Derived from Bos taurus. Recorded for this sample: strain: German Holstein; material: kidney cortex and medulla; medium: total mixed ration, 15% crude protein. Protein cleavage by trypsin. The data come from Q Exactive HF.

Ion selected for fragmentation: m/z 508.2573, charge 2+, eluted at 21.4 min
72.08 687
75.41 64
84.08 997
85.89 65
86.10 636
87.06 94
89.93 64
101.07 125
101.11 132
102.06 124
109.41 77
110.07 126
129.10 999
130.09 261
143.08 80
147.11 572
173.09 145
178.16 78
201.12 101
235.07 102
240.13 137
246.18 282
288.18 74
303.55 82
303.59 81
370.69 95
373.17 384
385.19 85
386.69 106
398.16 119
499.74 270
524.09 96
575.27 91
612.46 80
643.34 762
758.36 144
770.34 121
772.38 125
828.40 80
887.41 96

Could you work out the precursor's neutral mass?
Result 1014.500 Da; calc: (m/z − 1.00728) × 2.

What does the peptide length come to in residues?
A total of 9 residues.

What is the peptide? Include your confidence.
KEDPGNEVK
Probability: 99%
Also possible: none in contention

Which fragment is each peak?
129.10: y1-18
84.08: immonium K-17
643.34: y6
72.08: immonium V
147.11: y1
373.17: b3
246.18: y2
499.74: precursor-17^2
130.09: y1-17
758.36: y7
240.13: b2-18
101.11: a1
102.06: immonium E
770.34: b7
398.16: internal-PGNE
887.41: y8
370.69: y7-18^2
87.06: immonium N

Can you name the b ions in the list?
b3 and b7.

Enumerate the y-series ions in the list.
y1, y2, y6, y7 and y8.

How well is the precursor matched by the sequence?
Calculated m/z: 508.2564; error: +1.8 ppm.